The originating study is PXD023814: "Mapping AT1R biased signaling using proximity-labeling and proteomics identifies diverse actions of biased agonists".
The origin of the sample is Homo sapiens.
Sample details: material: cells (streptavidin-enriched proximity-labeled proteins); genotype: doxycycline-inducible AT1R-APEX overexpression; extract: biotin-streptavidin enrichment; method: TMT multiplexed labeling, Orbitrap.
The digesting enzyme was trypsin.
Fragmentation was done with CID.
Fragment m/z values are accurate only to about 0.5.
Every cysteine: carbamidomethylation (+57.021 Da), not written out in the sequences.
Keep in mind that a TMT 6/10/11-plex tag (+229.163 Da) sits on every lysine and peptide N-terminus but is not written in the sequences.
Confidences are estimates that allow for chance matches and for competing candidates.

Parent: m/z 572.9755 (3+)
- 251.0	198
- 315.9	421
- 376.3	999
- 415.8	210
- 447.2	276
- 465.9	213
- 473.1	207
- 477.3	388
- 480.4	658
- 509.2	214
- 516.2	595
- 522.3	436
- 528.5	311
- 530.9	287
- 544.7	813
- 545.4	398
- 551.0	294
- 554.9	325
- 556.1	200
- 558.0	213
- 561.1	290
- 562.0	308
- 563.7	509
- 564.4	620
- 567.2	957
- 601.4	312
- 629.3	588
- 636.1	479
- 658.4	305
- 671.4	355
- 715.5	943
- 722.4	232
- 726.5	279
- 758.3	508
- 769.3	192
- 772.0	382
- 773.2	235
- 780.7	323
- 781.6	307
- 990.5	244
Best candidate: RDELSEEINNLR
How sure: very strong
PTMs: only the fixed ones | Monoisotopic mass: 1715.9005 Da | Error: +2.4 ppm | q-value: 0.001 | Protein match: Retrotransposon-derived protein PEG10 (PEG10, Q86TG7) | Residues: 6-17 | Organism: Homo sapiens | Observed mass: 1715.905 Da | Order taken from the database: R1-D2, L4-S5
Ions assigned: 251.0 -> b2 2+; 315.9 -> b3 2+; 415.8 -> b5 2+; 473.1 -> a2; 480.4 -> b6 2+; 516.2 -> y4; 544.7 -> b7 2+ or y9 2+; 567.2 -> precursor-H2O 3+; 601.4 -> b8 2+; 629.3 -> y5; 658.4 -> b9 2+; 715.5 -> b10 2+; 758.3 -> y6; 772.0 -> b11 2+